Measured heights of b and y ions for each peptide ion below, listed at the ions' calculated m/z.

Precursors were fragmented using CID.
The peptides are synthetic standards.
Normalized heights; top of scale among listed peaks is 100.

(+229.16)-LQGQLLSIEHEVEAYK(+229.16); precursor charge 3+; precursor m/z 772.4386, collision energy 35
[
343.254/2 b1+
376.276/17 y1+
471.313/3 b2+
528.334/3 b3+
539.339/14 y2+
552.798/11 y7++
610.376/18 y3+
617.319/1 y8++
656.393/11 b4+
673.861/4 y9++
674.893/13 b10++
717.377/8 y10++
739.419/100 y4+
788.948/17 b12++
830.461/3 y12++
838.487/31 y5+
853.470/28 b13++
882.561/8 b6+
888.988/22 b14++
894.491/1 y13++
923.001/3 y14++
967.530/11 y6+
969.593/9 b7+
970.520/12 b15++
987.031/6 y15++
1082.677/5 b8+
1104.589/8 y7+
1211.720/19 b9+
1233.631/4 y8+
]

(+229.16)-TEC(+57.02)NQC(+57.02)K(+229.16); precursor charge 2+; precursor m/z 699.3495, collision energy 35
[
331.218/33 b1+
376.276/39 y1+
460.260/77 b2+
536.306/67 y2+
620.291/32 b3+
664.365/44 y3+
734.334/33 b4+
778.408/54 y4+
862.393/34 b5+
938.439/100 y5+
1022.423/36 b6+
1067.481/68 y6+
]

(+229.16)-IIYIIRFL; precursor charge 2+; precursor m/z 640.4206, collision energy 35
[
279.170/6 y2+
343.254/40 b1+
412.755/3 y6++
435.271/6 y3+
456.338/25 b2+
469.297/1 y7++
501.339/100 b6++
548.355/9 y4+
574.873/80 b7++
619.402/34 b3+
661.440/9 y5+
732.486/56 b4+
824.503/42 y6+
845.570/25 b5+
937.587/69 y7+
1001.671/1 b6+
1148.739/1 b7+
]

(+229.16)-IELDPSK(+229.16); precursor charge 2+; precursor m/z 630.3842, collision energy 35
[
343.254/7 b1+
376.276/6 y1+
463.308/1 y2+
472.297/11 b2+
560.361/100 y3+
585.381/6 b3+
675.387/4 y4+
700.408/92 b4+
788.472/4 y5+
917.514/8 y6+
]

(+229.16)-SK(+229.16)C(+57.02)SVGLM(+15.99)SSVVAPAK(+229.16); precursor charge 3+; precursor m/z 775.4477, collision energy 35
[
272.686/2 y3++
376.276/12 y1+
417.749/1 b3++
447.313/5 y2+
461.265/2 b4++
510.799/5 b5++
539.310/5 b6++
544.366/100 y3+
595.852/17 b7++
615.403/55 y4+
669.370/19 b8++
674.460/2 b2+
712.886/17 b9++
714.471/54 y5+
745.926/2 y13++
756.402/37 b10++
805.936/73 b11++
813.540/9 y6+
834.491/2 b3+
855.470/60 b12++
890.989/76 b13++
900.572/7 y7+
921.523/1 b4+
939.515/1 b14++
975.034/3 b15++
987.604/7 y8+
1020.591/4 b5+
1077.613/1 b6+
1134.639/2 y9+
1190.697/5 b7+
1304.745/1 y11+
]